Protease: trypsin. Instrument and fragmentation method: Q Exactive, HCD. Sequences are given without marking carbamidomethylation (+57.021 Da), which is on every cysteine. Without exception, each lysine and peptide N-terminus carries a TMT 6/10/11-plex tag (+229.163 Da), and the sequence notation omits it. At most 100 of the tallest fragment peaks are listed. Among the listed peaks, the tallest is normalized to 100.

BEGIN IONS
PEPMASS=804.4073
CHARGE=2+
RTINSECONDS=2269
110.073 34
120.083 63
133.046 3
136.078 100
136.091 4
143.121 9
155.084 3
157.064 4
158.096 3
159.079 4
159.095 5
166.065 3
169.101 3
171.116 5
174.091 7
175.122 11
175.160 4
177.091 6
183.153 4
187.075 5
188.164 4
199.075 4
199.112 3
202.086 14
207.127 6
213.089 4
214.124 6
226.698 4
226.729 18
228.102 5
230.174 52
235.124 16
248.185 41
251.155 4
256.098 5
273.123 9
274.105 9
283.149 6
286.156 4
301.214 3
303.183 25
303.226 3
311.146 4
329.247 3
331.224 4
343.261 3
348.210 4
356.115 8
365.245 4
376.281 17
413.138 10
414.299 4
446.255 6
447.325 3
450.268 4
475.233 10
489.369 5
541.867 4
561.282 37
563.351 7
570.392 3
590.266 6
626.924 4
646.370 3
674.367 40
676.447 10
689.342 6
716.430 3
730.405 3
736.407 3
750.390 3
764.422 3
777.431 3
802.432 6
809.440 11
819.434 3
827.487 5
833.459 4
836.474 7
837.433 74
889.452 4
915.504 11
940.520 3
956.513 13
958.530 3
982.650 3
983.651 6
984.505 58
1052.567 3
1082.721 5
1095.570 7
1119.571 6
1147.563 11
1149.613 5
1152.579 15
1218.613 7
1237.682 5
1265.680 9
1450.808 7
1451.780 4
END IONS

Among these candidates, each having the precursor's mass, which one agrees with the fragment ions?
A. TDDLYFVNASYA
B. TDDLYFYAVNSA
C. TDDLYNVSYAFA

The answer is TDDLYFYAVNSA, option B. How many b and y ions match? 6 for A, 9 for B and 5 for C.

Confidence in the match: high
Matched peaks: 120.083: F immonium, 136.078: Y immonium, 143.121: internal AV-CO, 159.079: y2-H2O, 171.116: internal AV, 174.091: internal NS-CO, 177.091: y2, 202.086: internal NS, 214.124: internal VN, 230.174: whole tag, 273.123: y3-H2O, 274.105: y3-NH3, 283.149: internal YF-CO, 303.226: a1, 311.146: internal YF, 331.224: b1, 446.255: b2, 561.282: b3, 646.370: a4, 674.367: b4, 809.440: a5, 837.433: b5, 956.513: a6, 984.505: b6, 1119.571: a7, 1147.563: b7, 1218.613: b8